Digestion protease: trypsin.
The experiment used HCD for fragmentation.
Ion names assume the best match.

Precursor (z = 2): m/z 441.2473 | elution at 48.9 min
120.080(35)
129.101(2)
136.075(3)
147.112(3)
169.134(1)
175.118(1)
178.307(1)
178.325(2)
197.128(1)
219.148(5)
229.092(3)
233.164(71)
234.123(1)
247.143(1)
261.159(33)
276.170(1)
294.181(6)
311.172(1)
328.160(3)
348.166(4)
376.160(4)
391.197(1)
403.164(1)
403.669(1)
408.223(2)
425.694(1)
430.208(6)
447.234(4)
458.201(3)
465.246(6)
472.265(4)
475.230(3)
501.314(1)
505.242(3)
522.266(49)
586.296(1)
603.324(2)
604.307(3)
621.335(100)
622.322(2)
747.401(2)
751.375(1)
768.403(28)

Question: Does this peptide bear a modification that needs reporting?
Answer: Nope.

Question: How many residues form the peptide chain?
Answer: The peptide is 8 residues long.

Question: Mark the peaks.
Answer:
mz,ion
120.080,immonium F
129.101,y1-H2O
147.112,y1
219.148,int. FV-CO
229.092,int. GGN
233.164,a2
247.143,int. FV
261.159,b2
276.170,y2-H2O
294.181,y2
311.172,y6++
328.160,int. VGGN
376.160,int. GGNF
391.197,y3-NH3
408.223,y3
447.234,y4-H2O
465.246,y4
505.242,y5-NH3
522.266,y5
604.307,y6-NH3
621.335,y6
751.375,y7-NH3
768.403,y7

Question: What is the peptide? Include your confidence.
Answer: LFVGGNFK
Conf.: near certain, 99%

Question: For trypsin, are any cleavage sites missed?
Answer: No, none.

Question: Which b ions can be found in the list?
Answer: b2.